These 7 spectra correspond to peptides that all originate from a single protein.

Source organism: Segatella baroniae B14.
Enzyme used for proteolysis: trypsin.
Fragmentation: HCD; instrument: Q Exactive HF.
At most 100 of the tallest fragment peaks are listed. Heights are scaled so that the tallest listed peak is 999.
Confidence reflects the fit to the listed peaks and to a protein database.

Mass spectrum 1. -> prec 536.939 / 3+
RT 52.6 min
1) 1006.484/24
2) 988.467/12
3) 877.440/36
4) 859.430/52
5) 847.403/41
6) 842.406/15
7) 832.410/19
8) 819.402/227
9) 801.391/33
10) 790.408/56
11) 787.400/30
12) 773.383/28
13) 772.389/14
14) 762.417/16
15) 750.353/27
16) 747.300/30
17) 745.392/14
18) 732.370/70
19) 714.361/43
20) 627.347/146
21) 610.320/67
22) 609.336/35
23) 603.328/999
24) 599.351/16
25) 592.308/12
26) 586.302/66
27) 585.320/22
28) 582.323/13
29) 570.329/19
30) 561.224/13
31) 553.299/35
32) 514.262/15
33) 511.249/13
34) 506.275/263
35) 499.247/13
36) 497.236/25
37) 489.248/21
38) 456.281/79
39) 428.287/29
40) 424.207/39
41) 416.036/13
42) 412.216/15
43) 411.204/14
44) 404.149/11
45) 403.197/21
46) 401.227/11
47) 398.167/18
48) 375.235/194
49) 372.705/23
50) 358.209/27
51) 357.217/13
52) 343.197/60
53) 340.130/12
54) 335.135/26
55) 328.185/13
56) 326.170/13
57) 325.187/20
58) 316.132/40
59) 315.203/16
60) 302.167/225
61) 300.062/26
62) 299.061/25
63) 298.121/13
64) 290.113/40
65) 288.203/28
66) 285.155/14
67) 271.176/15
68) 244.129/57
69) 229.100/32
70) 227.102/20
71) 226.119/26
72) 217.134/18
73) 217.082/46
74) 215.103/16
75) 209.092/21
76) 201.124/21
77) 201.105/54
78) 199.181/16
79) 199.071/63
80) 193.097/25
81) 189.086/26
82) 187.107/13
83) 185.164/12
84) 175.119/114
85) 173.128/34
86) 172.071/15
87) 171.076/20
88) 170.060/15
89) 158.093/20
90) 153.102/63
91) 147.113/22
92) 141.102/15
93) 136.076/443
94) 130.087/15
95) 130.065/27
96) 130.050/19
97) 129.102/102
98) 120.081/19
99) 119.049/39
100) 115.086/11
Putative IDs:
- KDVINGYSEPMSIR: confident, 99%
Annotated peaks: 175.119 y1, 288.203 y2, 375.235 y3, 506.275 y4, 603.328 y5, 302.167 y5^2, 732.370 y6, 819.402 y7, 244.129 b2, 343.197 b3, 456.281 b4, 570.329 b5, 627.347 b6, 790.408 b7, 877.440 b8, 1006.484 b9, 158.093 y1-NH3, 271.176 y2-NH3, 358.209 y3-NH3, 489.248 y4-NH3, 585.320 y5-H2O, 586.302 y5-NH3, 714.361 y6-H2O, 801.391 y7-H2O, 226.119 b2-H2O, 227.102 b2-NH3, 325.187 b3-H2O, 326.170 b3-NH3, 553.299 b5-NH3, 609.336 b6-H2O, 610.320 b6-NH3, 773.383 b7-NH3, 859.430 b8-H2O, 988.467 b9-H2O, 315.203 a3, 428.287 a4, 599.351 a6, 762.417 a7, 172.071 int. NG, 173.128 int. SI-CO, 187.107 int. DV-CO, 189.086 int. SE-CO, 199.071 int. SE-H2O, 201.105 int. PM-CO, 201.124 int. SI, 215.103 int. DV, 217.082 int. SE, 229.100 int. PM, 285.155 int. ING, 298.121 int. PMS-H2O, 316.132 int. PMS, 328.185 int. DVI, 335.135 int. NGY, 136.076 imm. Y

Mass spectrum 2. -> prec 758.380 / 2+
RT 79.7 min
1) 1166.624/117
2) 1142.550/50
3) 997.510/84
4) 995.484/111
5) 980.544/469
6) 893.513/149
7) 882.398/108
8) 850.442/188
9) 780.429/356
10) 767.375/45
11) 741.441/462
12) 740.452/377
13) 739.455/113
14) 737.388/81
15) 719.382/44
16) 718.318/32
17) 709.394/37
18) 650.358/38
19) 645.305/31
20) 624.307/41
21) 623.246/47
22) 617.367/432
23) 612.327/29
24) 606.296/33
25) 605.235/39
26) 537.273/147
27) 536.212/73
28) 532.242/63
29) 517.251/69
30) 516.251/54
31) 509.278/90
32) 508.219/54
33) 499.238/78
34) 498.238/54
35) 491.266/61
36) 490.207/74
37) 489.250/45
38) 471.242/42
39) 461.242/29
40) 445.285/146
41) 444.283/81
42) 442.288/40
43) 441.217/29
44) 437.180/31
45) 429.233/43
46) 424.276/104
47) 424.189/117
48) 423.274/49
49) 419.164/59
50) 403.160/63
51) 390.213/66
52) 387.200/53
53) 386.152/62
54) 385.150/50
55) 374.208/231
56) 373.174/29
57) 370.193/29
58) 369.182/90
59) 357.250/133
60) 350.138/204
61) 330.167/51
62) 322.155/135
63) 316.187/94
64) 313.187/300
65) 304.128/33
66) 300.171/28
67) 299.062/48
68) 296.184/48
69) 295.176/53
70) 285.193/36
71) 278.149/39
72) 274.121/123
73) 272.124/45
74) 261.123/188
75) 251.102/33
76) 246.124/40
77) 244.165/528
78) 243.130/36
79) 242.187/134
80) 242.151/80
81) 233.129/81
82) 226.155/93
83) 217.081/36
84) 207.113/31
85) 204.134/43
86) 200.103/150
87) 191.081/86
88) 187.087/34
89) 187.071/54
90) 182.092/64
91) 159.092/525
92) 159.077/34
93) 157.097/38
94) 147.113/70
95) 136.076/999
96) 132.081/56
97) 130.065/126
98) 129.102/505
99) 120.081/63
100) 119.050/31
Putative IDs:
- ADYWSIYPYLPK: confident, 99%
Annotated peaks: 147.113 y1, 244.165 y2, 357.250 y3, 617.367 y5, 780.429 y6, 893.513 y7, 980.544 y8, 1166.624 y9, 187.071 b2, 350.138 b3, 536.212 b4, 623.246 b5, 129.102 y1-H2O, 226.155 y2-H2O, 605.235 b5-H2O, 718.318 b6-H2O, 159.077 a2, 508.219 a4, 374.208 int. IYP, 387.200 int. WSI, 424.189 int. YPY, 437.180 int. YWS, 461.242 int. SIYP, 537.273 int. IYPY, 136.076 imm. Y, 159.092 imm. W

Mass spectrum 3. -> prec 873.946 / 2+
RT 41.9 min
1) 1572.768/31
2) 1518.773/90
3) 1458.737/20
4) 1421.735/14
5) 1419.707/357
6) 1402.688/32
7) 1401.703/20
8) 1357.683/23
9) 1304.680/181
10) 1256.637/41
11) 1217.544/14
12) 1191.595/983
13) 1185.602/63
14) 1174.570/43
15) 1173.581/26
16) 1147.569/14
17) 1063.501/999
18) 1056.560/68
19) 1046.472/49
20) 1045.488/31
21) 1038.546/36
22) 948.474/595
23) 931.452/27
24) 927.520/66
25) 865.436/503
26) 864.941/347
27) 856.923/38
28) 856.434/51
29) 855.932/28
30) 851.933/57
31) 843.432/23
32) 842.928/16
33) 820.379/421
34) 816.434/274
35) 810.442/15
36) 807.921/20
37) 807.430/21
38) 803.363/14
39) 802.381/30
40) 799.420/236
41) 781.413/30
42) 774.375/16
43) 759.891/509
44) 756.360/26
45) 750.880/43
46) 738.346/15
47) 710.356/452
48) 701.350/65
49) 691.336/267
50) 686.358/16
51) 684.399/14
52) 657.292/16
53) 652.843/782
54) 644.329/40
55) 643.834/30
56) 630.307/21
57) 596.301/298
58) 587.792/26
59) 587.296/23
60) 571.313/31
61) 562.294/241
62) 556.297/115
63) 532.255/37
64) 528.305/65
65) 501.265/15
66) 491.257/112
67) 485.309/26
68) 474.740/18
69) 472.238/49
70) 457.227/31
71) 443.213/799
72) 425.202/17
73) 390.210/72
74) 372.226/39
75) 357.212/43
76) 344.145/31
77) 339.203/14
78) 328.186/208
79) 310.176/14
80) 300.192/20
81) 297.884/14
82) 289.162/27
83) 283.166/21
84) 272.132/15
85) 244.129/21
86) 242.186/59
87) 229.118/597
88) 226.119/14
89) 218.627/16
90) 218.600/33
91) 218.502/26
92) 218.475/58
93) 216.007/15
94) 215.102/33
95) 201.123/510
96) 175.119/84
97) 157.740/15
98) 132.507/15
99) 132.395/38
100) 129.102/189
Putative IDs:
- DIVDIKDKEEATTNR: confident, 99%
Annotated peaks: 175.119 y1, 289.162 y2, 390.210 y3, 491.257 y4, 562.294 y5, 691.336 y6, 820.379 y7, 948.474 y8, 474.740 y8^2, 1063.501 y9, 532.255 y9^2, 1191.595 y10, 596.301 y10^2, 1304.680 y11, 652.843 y11^2, 1419.707 y12, 710.356 y12^2, 1518.773 y13, 759.891 y13^2, 816.434 y14^2, 229.118 b2, 328.186 b3, 443.213 b4, 556.297 b5, 799.420 b7, 927.520 b8, 1056.560 b9, 1185.602 b10, 1256.637 b11, 1357.683 b12, 1458.737 b13, 1572.768 b14, 272.132 y2-NH3, 931.452 y8-NH3, 1045.488 y9-H2O, 1046.472 y9-NH3, 1173.581 y10-H2O, 1174.570 y10-NH3, 587.296 y10-H2O^2, 587.792 y10-NH3^2, 643.834 y11-H2O^2, 644.329 y11-NH3^2, 1401.703 y12-H2O, 1402.688 y12-NH3, 701.350 y12-H2O^2, 750.880 y13-H2O^2, 807.430 y14-H2O^2, 807.921 y14-NH3^2, 310.176 b3-H2O, 425.202 b4-H2O, 781.413 b7-H2O, 1038.546 b9-H2O, 201.123 a2, 300.192 a3, 528.305 a5, 864.941 precursor-H2O^2, 865.436 precursor-NH3^2, 215.102 int. VD, 242.186 int. IK, 244.129 int. KD, 357.212 int. DIK, 372.226 int. KDK, 472.238 int. DIKD, 485.309 int. IKDK, 501.265 int. KDKE

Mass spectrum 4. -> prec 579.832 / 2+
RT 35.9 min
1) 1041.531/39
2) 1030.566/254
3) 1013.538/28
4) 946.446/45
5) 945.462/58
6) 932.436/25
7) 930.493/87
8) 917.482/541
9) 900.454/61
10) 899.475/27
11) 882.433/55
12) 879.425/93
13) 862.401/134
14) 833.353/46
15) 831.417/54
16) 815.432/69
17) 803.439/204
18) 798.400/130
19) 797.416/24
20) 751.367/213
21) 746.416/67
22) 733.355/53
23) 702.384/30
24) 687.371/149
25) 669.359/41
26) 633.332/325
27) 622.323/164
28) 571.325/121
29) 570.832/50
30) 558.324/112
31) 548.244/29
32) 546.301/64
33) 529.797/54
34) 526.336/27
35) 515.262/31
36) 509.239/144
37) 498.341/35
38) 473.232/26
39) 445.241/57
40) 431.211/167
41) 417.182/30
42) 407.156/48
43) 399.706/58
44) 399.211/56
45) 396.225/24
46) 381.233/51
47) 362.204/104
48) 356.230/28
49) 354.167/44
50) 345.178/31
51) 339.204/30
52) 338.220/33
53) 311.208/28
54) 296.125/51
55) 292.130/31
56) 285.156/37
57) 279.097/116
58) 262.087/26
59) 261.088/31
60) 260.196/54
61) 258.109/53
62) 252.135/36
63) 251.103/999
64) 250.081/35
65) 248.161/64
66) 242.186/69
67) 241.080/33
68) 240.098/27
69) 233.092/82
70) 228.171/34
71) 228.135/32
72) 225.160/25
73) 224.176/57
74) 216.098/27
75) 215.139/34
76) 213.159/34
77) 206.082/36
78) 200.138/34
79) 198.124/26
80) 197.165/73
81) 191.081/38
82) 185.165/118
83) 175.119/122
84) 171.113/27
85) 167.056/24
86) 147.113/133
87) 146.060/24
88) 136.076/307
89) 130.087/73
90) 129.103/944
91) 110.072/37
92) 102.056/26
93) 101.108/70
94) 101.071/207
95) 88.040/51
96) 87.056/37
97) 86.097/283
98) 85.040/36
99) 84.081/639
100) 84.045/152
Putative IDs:
- KLNGISGNSIR: confident, 99%
Annotated peaks: 175.119 y1, 546.301 y5, 633.332 y6, 746.416 y7, 803.439 y8, 917.482 y9, 1030.566 y10, 242.186 b2, 356.230 b3, 526.336 b5, 899.475 y9-H2O, 900.454 y9-NH3, 1013.538 y10-NH3, 224.176 b2-H2O, 225.160 b2-NH3, 338.220 b3-H2O, 339.204 b3-NH3, 396.225 b4-NH3, 101.108 a1, 498.341 a5, 570.832 precursor-H2O^2, 571.325 precursor-NH3^2, 285.156 int. LNG, 84.081 imm. K-NH3, 86.097 imm. L/I, 87.056 imm. N
Probably co-isolated: DYQELM[Oxidation]NTK (2+, m/z 579.26): 147.113 y1, 248.161 y2, 279.097 b2, 362.204 y3, 407.156 b3, 509.239 y4, 622.323 y5, 751.367 y6, 879.425 y7

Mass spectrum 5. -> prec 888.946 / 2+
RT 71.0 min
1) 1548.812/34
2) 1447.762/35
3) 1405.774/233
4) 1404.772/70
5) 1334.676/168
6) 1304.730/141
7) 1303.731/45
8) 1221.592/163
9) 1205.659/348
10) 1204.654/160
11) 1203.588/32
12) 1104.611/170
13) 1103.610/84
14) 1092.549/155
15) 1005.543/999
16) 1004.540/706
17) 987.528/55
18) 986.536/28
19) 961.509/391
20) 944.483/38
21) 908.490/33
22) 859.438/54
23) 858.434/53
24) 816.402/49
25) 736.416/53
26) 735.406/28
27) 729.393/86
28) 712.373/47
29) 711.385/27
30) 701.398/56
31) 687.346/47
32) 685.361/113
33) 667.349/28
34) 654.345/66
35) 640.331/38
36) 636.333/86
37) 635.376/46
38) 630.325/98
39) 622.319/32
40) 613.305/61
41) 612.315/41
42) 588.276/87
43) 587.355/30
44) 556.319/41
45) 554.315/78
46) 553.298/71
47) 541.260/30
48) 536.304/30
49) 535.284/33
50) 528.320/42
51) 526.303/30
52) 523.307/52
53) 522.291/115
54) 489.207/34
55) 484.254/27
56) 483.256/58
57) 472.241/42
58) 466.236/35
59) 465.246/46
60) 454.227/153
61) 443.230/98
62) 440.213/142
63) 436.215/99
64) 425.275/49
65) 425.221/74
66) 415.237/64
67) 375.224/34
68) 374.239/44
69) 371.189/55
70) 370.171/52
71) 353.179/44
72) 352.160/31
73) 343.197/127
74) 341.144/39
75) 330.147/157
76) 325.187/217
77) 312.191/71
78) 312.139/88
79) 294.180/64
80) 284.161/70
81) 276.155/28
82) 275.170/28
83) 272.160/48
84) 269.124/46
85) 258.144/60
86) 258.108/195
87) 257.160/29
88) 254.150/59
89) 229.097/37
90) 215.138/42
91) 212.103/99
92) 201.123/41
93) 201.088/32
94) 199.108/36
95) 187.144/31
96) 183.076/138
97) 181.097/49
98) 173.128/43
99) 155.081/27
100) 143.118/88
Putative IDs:
- MPTIIEMPYNNVVQK: fairly confident, 90%
Annotated peaks: 275.170 y2, 374.239 y3, 587.355 y5, 701.398 y6, 961.509 y8, 1092.549 y9, 1221.592 y10, 1334.676 y11, 1447.762 y12, 1548.812 y13, 229.097 b2, 330.147 b3, 443.230 b4, 556.319 b5, 685.361 b6, 816.402 b7, 257.160 y2-H2O, 258.144 y2-NH3, 944.483 y8-NH3, 1203.588 y10-H2O, 312.139 b3-H2O, 425.221 b4-H2O, 667.349 b6-H2O, 415.237 a4, 528.320 a5, 294.180 int. PTI-H2O, 312.191 int. PTI, 425.275 int. PTII, 489.207 int. PYNN, 554.315 int. PTIIE, 588.276 int. PYNNV, 687.346 int. PYNNVV
Probably co-isolated: EAGITVTVPGNTLFVEK (2+, m/z 887.98): 201.088 b2, 258.108 b3, 276.155 y2, 371.189 b4, 375.224 y3, 472.241 b5, 522.291 y4, 635.376 y5, 1004.540 y9, 1103.610 y10, 1204.654 y11, 1303.731 y12, 1404.772 y13

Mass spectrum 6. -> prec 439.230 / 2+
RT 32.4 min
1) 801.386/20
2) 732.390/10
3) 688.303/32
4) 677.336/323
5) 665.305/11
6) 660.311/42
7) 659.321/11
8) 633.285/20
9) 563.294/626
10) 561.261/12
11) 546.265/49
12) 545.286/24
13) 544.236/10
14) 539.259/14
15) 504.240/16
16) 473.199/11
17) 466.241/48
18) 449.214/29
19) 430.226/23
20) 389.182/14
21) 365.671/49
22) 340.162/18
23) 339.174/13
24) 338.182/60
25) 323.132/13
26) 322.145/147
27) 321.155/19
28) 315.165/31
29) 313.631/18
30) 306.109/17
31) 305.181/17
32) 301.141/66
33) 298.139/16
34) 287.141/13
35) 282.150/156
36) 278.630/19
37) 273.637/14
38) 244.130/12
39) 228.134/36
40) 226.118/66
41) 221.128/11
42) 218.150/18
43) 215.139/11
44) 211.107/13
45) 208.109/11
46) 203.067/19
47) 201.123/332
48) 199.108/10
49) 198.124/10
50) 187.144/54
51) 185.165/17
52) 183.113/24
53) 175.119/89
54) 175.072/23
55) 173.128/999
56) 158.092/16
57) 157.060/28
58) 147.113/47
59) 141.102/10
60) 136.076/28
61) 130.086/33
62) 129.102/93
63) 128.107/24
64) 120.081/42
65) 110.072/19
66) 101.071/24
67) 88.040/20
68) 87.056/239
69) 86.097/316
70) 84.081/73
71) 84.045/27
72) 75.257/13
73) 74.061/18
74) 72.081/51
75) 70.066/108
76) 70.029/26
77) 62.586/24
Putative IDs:
- SLNPQYR: confident, 99%
Annotated peaks: 175.119 y1, 338.182 y2, 466.241 y3, 563.294 y4, 282.150 y4^2, 677.336 y5, 339.174 y5^2, 201.123 b2, 315.165 b3, 158.092 y1-NH3, 321.155 y2-NH3, 449.214 y3-NH3, 545.286 y4-H2O, 546.265 y4-NH3, 273.637 y4-NH3^2, 660.311 y5-NH3, 183.113 b2-H2O, 298.139 b3-NH3, 173.128 a2, 430.226 precursor-H2O^2, 198.124 int. PQ-CO, 226.118 int. PQ, 228.134 int. LN, 340.162 int. NPQ, 389.182 int. PQY, 70.066 imm. P, 84.045 imm. Q-NH3, 86.097 imm. L/I, 87.056 imm. N, 101.071 imm. Q, 136.076 imm. Y

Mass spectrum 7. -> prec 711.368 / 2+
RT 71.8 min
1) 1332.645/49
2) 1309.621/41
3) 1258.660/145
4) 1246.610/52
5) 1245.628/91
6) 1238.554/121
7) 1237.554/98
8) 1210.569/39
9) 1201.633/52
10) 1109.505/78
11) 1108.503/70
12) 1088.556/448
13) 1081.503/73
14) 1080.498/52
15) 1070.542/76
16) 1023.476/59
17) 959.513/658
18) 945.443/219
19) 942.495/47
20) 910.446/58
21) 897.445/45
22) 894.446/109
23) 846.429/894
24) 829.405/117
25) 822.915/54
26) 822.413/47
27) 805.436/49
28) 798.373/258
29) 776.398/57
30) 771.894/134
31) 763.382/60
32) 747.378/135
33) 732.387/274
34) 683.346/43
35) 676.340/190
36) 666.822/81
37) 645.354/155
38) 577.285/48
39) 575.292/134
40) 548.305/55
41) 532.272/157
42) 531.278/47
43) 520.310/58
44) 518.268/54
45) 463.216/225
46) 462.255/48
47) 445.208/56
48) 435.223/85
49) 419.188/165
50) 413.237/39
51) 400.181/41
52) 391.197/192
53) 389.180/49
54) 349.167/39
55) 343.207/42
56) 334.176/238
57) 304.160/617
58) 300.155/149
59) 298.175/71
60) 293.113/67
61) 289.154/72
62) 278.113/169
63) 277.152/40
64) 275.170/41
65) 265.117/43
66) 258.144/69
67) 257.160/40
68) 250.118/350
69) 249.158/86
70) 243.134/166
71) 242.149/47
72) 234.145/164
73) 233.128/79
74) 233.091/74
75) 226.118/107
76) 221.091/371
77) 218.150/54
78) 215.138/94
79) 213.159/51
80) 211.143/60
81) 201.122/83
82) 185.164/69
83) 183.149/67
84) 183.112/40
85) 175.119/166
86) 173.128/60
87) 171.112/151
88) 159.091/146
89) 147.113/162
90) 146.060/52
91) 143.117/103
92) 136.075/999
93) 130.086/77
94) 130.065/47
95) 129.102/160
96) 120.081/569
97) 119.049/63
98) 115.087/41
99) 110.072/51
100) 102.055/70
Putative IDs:
- YGLEINSLIDER: confident, 99%
Annotated peaks: 175.119 y1, 304.160 y2, 419.188 y3, 532.272 y4, 645.354 y5, 732.387 y6, 846.429 y7, 959.513 y8, 1088.556 y9, 1201.633 y10, 1258.660 y11, 221.091 b2, 334.176 b3, 463.216 b4, 829.405 y7-NH3, 942.495 y8-NH3, 1070.542 y9-H2O, 445.208 b4-H2O, 435.223 a4, 143.117 int. GL-CO, 171.112 int. GL, 173.128 int. SL-CO, 183.112 int. SL-H2O, 201.122 int. SL, 215.138 int. LE-CO, 243.134 int. LE, 300.155 int. GLE, 413.237 int. GLEI, 102.055 imm. E, 136.075 imm. Y
Probably co-isolated: NYIVTPLSPTHFSVDIDSK (3+, m/z 711.70): 147.113 y1, 234.145 y2, 278.113 b2, 391.197 b3, 462.255 y4, 577.285 y5, 763.382 y7, 910.446 y8, 1332.645 y12

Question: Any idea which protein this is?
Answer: Membrane-bound lytic murein transglycosylase D (PBR_0735, D8DT56).

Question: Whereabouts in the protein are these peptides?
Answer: MPTIIEMPYNNVVQK (93-107), YGLEINSLIDER (181-192), ADYWSIYPYLPK (240-251), SLNPQYR (313-319), KDVINGYSEPMSIR (320-333), DIVDIKDKEEATTNR (362-376), KLNGISGNSIR (431-441).

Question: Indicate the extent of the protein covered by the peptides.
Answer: The coverage comes to 86 of 449 residues, or 19%.